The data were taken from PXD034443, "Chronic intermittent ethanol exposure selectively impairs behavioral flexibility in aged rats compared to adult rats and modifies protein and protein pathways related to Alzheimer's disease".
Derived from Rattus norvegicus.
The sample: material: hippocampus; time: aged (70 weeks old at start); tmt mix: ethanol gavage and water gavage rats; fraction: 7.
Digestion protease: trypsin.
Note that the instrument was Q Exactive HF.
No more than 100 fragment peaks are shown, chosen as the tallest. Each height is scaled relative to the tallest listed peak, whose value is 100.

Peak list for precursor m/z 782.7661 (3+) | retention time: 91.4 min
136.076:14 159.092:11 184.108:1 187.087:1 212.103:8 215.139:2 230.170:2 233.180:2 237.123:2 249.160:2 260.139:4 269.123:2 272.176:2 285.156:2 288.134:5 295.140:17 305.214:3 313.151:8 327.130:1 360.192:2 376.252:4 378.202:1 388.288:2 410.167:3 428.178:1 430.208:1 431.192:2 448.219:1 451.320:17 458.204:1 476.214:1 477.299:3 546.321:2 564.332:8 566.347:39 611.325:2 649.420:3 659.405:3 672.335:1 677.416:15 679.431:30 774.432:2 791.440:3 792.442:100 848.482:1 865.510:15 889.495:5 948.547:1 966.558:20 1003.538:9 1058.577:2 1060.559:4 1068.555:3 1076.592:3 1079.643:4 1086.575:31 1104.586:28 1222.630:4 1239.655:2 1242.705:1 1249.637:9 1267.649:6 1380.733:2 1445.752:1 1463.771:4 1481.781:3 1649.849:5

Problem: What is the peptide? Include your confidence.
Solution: (+304.21)-ATSIDPNTYITWIDK(+304.21) (firm, 99%)

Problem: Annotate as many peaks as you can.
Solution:
| m/z | ion |
|---|---|
| 136.08 | Y immonium |
| 159.09 | W immonium |
| 184.11 | internal PN-CO |
| 212.10 | internal PN |
| 215.14 | internal IT |
| 260.14 | internal TW-CO |
| 288.13 | internal TW |
| 295.14 | internal PNT-H2O |
| 305.21 | intact tag |
| 313.15 | internal PNT |
| 327.13 | internal DPN |
| 360.19 | internal TYI-H2O |
| 376.25 | b1 |
| 378.20 | internal TYI |
| 428.18 | internal DPNT |
| 451.32 | y1 |
| 476.21 | internal PNTY |
| 477.30 | b2 |
| 546.32 | b3-H2O |
| 564.33 | b3 |
| 566.35 | y2 |
| 649.42 | a4 |
| 659.41 | b4-H2O |
| 677.42 | b4 |
| 679.43 | y3 |
| 774.43 | b5-H2O |
| 792.44 | b5 |
| 848.48 | y4-NH3 |
| 865.51 | y4 |
| 889.50 | b6 |
| 948.55 | y5-H2O |
| 966.56 | y5 |
| 1003.54 | b7 |
| 1076.59 | a8 |
| 1079.64 | y6 |
| 1086.58 | b8-H2O |
| 1104.59 | b8 |
| 1239.66 | a9 |
| 1242.71 | y7 |
| 1249.64 | b9-H2O |
| 1267.65 | b9 |
| 1380.73 | b10 |
| 1463.77 | b11-H2O |
| 1481.78 | b11 |
| 1649.85 | b12-H2O |

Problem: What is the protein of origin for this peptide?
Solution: Cytoplasmic dynein 1 heavy chain 1 (Dync1h1, P38650), residues 1728 to 1742; the same sequence is also encoded elsewhere (other genes: 1).

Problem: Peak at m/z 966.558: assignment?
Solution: m/z 966.558 is labelled y5, which refers to the last 5 residues (TWIDK), charge 1+.

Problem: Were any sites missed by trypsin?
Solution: No.

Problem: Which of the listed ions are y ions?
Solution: y1, y2, y3, y4, y5, y6 and y7.